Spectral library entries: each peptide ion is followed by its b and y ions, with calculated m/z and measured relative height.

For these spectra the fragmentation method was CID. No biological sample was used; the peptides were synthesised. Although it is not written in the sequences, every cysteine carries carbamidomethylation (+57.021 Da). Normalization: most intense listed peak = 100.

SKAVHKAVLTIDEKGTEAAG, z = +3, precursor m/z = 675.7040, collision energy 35
216.134 4 b2
218.114 1 y3
262.153 1 b5^2+
287.171 4 b3
317.164 2 y7^2+
326.200 3 b6^2+
347.156 5 y4
386.240 9 b4
411.253 12 b8^2+
439.199 4 y9^2+
448.204 5 y5
467.795 31 b9^2+
495.741 5 y10^2+
505.225 16 y6
518.319 29 b10^2+
523.299 7 b5
546.264 18 y11^2+
574.861 66 b11^2+
602.806 19 y12^2+
632.375 44 b12^2+
633.320 15 y7
652.341 27 y13^2+
722.431 3 b7
751.907 10 y15^2+
760.943 12 b14^2+
762.363 19 y8
789.454 9 b15^2+
820.436 9 y16^2+
821.499 11 b8
839.978 8 b16^2+
869.970 6 y17^2+
877.390 37 y9
904.499 38 b17^2+
905.489 54 y18^2+
934.583 12 b9
940.018 100 b18^2+
969.536 4 y19^2+
975.536 4 b19^2+
990.474 17 y10
1035.631 7 b10
1091.521 17 y11
1148.715 2 b11
1204.606 6 y12
1263.742 1 b12
1303.674 1 y13
1374.711 1 y14
1392.785 1 b13

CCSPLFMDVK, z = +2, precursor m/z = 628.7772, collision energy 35
246.181 22 y2
320.162 1 y5^2+
321.069 35 b2
361.208 13 y3
408.101 30 b3
425.231 7 y7^2+
468.747 5 y8^2+
492.249 27 y4
505.153 3 b4
548.762 4 y9^2+
618.237 17 b5
639.317 26 y5
752.401 7 y6
765.306 15 b6
849.454 83 y7
896.346 12 b7
936.486 100 y8
1011.373 30 b8
1096.517 3 y9
1110.442 14 b9

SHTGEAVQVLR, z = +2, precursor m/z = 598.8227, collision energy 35
175.119 2 y1
225.098 55 b2
288.203 5 y2
326.146 19 b3
343.221 1 y6^2+
383.167 2 b4
387.271 5 y3
405.691 1 b8^2+
455.225 1 b9^2+
512.210 10 b5
515.330 15 y4
555.307 7 y10^2+
583.247 6 b6
614.398 10 y5
682.315 11 b7
685.436 19 y6
810.374 4 b8
814.478 8 y7
871.500 81 y8
909.442 5 b9
972.547 100 y9
1022.527 8 b10

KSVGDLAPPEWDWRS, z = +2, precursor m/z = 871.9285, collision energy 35
262.151 1 y2
315.203 1 b3
372.224 1 b4
433.243 1 b9^2+
448.230 29 y3
487.251 6 b5
488.220 1 y7^2+
536.746 2 y8^2+
563.257 4 y4
572.265 2 y9^2+
600.335 5 b6
648.317 1 b12^2+
671.372 37 b7
686.320 1 y11^2+
714.831 1 y12^2+
741.357 1 b13^2+
749.337 10 y5
764.365 1 y13^2+
768.425 3 b8
807.881 4 y14^2+
819.407 12 b14^2+
878.379 1 y6
975.432 6 y7
994.520 7 b10
1072.485 100 y8
1143.522 18 y9
1180.600 2 b11
1256.606 15 y10
1295.627 30 b12
1371.633 1 y11
1428.654 3 y12
1481.706 1 b13
1527.723 2 y13
1614.755 2 y14

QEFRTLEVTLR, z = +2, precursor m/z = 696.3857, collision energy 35
258.108 1 b2
288.203 2 y2
309.184 1 y5^2+
388.208 1 b6^2+
389.251 4 y3
405.177 1 b3
416.250 1 y7^2+
452.730 1 b7^2+
488.319 27 y4
494.301 2 y8^2+
502.264 1 b8^2+
552.788 1 b9^2+
561.278 3 b4
567.835 100 y9^2+
609.330 3 b10^2+
617.362 8 y5
632.356 5 y10^2+
662.326 5 b5
730.446 6 y6
775.410 3 b6
831.493 14 y7
904.452 23 b7
987.595 2 y8
1003.521 7 b8
1104.568 4 b9
1134.663 1 y9
1217.652 10 b10
1263.706 1 y10

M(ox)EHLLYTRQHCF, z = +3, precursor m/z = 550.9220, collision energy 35
166.086 2 y1
232.092 1 y3^2+
264.118 3 b4^2+
277.085 4 b2
296.121 1 y4^2+
320.660 1 b5^2+
326.117 42 y2
374.171 1 y5^2+
402.191 1 b6^2+
414.144 8 b3
424.695 3 y6^2+
452.715 1 b7^2+
463.176 8 y3
506.227 13 y7^2+
527.228 7 b4
562.769 21 y8^2+
591.234 3 y4
594.795 13 b9^2+
619.311 39 y9^2+
640.312 11 b5
663.325 98 b10^2+
687.840 100 y10^2+
743.340 23 b11^2+
747.336 2 y5
752.362 47 y11^2+
803.376 3 b6
848.383 4 y6
904.423 1 b7
1011.447 2 y7
1060.524 1 b8
1124.531 3 y8
1188.583 3 b9
1237.615 1 y9

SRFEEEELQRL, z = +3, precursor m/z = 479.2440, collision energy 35
196.108 1 b3^2+
208.634 2 y3^2+
244.140 4 b2
260.629 1 b4^2+
265.176 21 y4^2+
288.203 27 y2
325.151 7 b5^2+
329.698 9 y5^2+
389.672 26 b6^2+
391.209 2 b3
394.219 6 y6^2+
416.262 95 y3
454.193 79 b7^2+
458.740 2 y7^2+
510.735 100 b8^2+
520.251 11 b4
523.262 1 y8^2+
529.346 60 y4
574.765 16 b9^2+
596.796 1 y9^2+
649.294 18 b5
652.815 61 b10^2+
658.388 27 y5
778.337 16 b6
787.431 3 y6
907.379 20 b7
916.473 1 y7
1020.463 1 b8

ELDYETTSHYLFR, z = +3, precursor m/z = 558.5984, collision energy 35
175.119 1 y1
218.139 1 y3^2+
243.134 3 b2
299.671 2 y4^2+
322.187 4 y2
358.161 1 b3
368.200 3 y5^2+
411.716 17 y6^2+
435.271 3 y3
462.240 41 y7^2+
512.764 85 y8^2+
521.224 10 b4
577.285 100 y9^2+
598.335 5 y4
620.262 56 b10^2+
650.267 3 b5
658.817 55 y10^2+
676.804 1 b11^2+
716.331 67 y11^2+
735.394 1 y5
750.338 1 b12^2+
751.314 1 b6
822.426 1 y6
852.362 1 b7
923.473 1 y7
939.394 1 b8
1316.627 1 y10